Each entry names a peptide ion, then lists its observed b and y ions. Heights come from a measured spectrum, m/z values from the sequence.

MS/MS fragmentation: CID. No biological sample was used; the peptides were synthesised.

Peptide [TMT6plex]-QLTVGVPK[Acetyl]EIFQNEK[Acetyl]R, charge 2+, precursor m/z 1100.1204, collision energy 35
345.224	3	y2
358.229	10	b1
471.313	12	b2
572.361	18	b3
588.310	3	y4
671.429	16	b4
686.865	1	y10(2+)
716.369	3	y5
728.450	46	b5
827.519	59	b6
863.437	8	y6
864.968	1	y14(2+)
976.521	11	y7
1105.564	2	y8
1223.720	6	b9
1275.669	2	y9
1336.804	3	b10
1372.722	100	y10
1471.790	7	y11
1483.872	3	b11
1528.812	36	y12
1611.931	3	b12
1627.880	12	y13
1725.974	1	b13
1728.928	12	y14
1842.012	7	y15
1855.016	3	b14

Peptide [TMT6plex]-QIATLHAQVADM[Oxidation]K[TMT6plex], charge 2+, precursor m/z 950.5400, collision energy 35
358.229	25	b1
376.276	25	y1
471.313	25	b2
504.273	12	y7(2+)
523.311	50	y2
542.350	25	b3
643.398	38	b4
709.375	12	y4
756.482	62	b5
808.444	12	y5
893.541	62	b6
964.578	25	b7
1007.539	38	y7
1092.636	25	b8
1144.598	62	y8
1191.705	38	b9
1257.682	12	y9
1262.742	25	b10
1358.730	12	y10
1377.769	100	b11
1429.767	12	y11

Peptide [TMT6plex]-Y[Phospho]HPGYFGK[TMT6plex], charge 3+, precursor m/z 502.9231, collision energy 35
290.686	3	y3(2+)
305.633	5	b2(2+)
354.159	4	b3(2+)
372.218	1	y4(2+)
376.276	7	y1
382.670	46	b4(2+)
433.297	57	y2
449.255	100	y6(2+)
464.202	54	b5(2+)
473.200	3	b1
537.736	17	b6(2+)
566.247	7	b7(2+)
580.366	53	y3
610.259	80	b2
743.429	21	y4
764.333	2	b4
800.450	7	y5
897.503	1	y6
927.396	1	b5

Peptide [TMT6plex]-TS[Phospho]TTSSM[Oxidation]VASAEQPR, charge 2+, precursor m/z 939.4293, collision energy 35
272.172	7	y2
331.218	18	b1
379.693	2	y7(2+)
400.230	100	y3
429.227	7	y8(2+)
498.216	25	b2
502.745	8	y9(2+)
529.273	29	y4
546.261	52	y10(2+)
599.264	13	b3
600.310	33	y5
640.301	7	y12(2+)
687.342	81	y6
690.825	12	y13(2+)
700.312	8	b4
758.379	61	y7
774.324	18	y14(2+)
787.344	15	b5
857.448	70	y8
874.376	39	b6
1004.483	35	y9
1021.411	6	b7
1091.515	26	y10
1120.479	34	b8
1178.547	46	y11
1191.517	40	b9
1278.549	4	b10
1279.595	39	y12
1349.586	6	b11
1380.642	84	y13
1478.628	19	b12
1547.641	6	y14
1606.687	31	b13
1703.740	16	b14

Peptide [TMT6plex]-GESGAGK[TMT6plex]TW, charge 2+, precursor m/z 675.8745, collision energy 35
205.097	3	y1
287.192	12	b1
306.145	1	y2
416.234	36	b2
468.261	11	y7(2+)
503.266	20	b3
523.306	61	b7(2+)
532.782	5	y8(2+)
560.288	49	b4
573.830	100	b8(2+)
631.325	37	b5
663.403	20	y3
688.346	11	b6
720.424	19	y4
791.461	11	y5
848.483	22	y6
935.515	46	y7
1045.604	2	b7
1064.557	7	y8
1146.652	3	b8

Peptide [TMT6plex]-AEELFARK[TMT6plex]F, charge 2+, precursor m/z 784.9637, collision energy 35
301.207	4	b1
430.250	11	b2
505.821	11	y6(2+)
523.344	13	y2
559.292	17	b3
570.342	20	y7(2+)
634.864	3	y8(2+)
672.377	24	b4
679.445	7	y3
702.424	100	b8(2+)
750.482	8	y4
819.445	7	b5
890.482	6	b6
897.551	8	y5
1010.635	14	y6
1046.583	8	b7
1139.677	10	y7
1268.720	6	y8

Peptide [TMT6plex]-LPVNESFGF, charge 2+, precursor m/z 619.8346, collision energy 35
223.108	29	y2
343.254	47	b1
370.176	47	y3
457.208	35	y4
539.375	47	b3
586.251	24	y5
653.418	18	b4
700.294	24	y6
782.461	53	b5
869.493	100	b6
896.415	53	y8
1016.561	82	b7
1073.583	35	b8

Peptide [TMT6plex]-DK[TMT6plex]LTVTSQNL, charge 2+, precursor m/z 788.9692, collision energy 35
345.197	6	b1
508.331	8	b5(2+)
558.855	12	b6(2+)
562.283	1	y5
602.371	7	b7(2+)
666.400	23	b8(2+)
702.455	5	b2
723.422	100	b9(2+)
762.399	1	y7
815.539	4	b3
916.587	5	b4
1015.655	11	b5
1116.703	6	b6
1203.735	3	b7
1232.741	6	y9
1331.793	2	b8